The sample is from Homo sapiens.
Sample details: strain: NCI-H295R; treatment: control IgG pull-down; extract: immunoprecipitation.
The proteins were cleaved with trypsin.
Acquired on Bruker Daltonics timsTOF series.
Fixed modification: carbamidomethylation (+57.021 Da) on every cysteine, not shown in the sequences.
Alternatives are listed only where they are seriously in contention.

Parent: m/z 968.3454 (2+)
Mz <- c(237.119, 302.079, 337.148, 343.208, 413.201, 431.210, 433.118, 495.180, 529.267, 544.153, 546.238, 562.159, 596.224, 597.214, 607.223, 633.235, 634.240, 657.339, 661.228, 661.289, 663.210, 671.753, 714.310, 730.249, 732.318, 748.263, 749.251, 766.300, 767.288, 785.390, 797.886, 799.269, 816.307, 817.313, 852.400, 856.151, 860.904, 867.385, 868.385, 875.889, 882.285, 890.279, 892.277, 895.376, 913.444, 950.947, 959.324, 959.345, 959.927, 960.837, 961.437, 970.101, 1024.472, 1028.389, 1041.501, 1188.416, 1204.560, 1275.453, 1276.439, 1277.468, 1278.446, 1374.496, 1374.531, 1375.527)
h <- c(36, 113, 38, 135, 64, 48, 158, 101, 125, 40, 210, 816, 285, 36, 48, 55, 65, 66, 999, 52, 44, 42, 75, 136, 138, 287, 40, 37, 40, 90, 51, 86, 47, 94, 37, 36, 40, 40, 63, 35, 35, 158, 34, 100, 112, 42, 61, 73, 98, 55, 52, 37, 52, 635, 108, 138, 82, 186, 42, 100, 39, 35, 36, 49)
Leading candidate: [Delta:H(2)C(2)]-CDMEVSCPDGYTCCR (prob. 90%)
Error: +1.9 ppm | Share of listed intensity explained: 59% | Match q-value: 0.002 | Organism: Homo sapiens | Precursor neutral mass: 1934.676 Da
Assigned peaks:
661.23	b5
562.16	b4
1028.39	y8
748.26	b6
596.22	y4
1275.45	y10
433.12	b3
890.28	b7-18
1188.42	y9
730.25	b6-18
302.08	b2
495.18	y3
959.35	precursor-18^2
633.24	a5
1375.53	y11 iso1
816.31	y6
544.15	b4-18
1374.53	y11